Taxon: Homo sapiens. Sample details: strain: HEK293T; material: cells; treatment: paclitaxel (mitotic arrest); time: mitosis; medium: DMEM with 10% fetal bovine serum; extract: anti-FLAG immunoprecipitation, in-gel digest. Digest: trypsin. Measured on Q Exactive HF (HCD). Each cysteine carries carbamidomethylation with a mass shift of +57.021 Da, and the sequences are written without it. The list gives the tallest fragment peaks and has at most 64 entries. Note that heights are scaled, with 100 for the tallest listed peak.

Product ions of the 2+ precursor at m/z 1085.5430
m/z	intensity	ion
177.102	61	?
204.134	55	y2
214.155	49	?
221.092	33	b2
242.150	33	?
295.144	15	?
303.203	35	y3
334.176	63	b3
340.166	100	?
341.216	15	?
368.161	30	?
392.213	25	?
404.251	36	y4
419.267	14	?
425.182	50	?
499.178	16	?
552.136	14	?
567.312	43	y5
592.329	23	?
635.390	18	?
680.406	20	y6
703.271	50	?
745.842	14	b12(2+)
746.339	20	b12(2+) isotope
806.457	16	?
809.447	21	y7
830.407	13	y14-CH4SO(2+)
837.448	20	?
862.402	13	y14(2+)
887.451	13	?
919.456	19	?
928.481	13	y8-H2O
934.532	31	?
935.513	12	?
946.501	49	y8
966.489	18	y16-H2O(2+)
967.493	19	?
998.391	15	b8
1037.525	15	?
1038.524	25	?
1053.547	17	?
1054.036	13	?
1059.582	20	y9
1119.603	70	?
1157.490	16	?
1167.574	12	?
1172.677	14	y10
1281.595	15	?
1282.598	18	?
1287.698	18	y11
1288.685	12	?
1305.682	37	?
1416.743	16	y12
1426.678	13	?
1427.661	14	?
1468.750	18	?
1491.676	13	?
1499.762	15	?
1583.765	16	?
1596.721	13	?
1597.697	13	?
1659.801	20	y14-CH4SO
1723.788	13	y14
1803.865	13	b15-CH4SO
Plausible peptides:
1. YGIICM[Oxidation]EDLIHEIYTVGK 0.90
Bond coverage: 14 of 17
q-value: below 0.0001
Protein match: Large ribosomal subunit protein uL30 (RPL7, P18124)
Protein positions: 182-199
Organism: Homo sapiens
Measured neutral mass: 2169.071 Da
Order not fixed by the main ion series: Y1-G2, C5-M6, G17-K18